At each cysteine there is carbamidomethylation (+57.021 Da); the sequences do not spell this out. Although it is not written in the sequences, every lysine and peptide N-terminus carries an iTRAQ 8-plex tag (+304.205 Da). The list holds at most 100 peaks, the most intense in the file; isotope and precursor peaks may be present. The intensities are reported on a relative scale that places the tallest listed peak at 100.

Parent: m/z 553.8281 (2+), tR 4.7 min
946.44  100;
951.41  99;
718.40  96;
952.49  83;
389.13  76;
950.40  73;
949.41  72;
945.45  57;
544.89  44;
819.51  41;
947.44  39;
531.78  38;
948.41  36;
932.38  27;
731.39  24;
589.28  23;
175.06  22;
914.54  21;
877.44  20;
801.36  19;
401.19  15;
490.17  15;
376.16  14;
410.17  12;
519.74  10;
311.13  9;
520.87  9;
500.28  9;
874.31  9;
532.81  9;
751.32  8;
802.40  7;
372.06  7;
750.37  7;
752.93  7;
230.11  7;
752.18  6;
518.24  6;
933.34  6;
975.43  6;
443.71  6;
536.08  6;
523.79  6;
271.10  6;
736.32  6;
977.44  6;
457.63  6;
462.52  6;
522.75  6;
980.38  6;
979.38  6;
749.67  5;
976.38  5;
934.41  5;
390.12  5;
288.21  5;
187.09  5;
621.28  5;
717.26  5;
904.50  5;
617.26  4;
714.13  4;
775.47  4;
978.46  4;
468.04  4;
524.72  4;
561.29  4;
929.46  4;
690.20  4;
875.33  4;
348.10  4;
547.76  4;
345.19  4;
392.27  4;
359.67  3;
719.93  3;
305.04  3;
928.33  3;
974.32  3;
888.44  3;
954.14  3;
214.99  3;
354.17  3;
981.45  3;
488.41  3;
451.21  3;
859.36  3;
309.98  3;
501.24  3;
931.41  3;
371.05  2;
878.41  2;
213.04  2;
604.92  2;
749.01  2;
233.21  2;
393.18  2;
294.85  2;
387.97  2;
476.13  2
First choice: ANVETIR (99%)
PTMs: only the fixed ones
Formula: C40[13C]7H83N14[15N]O15
Calculated monoisotopic mass: 1105.6398 Da
Share of listed intensity explained: 33%
Cleavages seen: 6 of 6
From protein: ATPase GET3 (GET3, Q12154)
Measured neutral mass: 1105.642 Da
Annotation:
b4+	718.40
y3+	389.13
precursor-H2O++	544.89
b5+	819.51
b6+	932.38
y6+	731.39
b3+	589.28
y1+	175.06
b6-H2O+	914.54
b5-H2O+	801.36
b2+	490.17
b1+	376.16
y4-H2O+	500.28
y4+	518.24
b6+ isotope	933.34
y3+ isotope	390.12
y2+	288.21
y5+	617.26
a3+	561.29
a1+	348.10

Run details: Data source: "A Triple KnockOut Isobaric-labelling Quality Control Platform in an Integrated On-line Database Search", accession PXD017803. Biological source: Saccharomyces cerevisiae. Cleaved with trypsin. Fragmentation = CID. The fragment scans are low resolution (about ±0.5 m/z).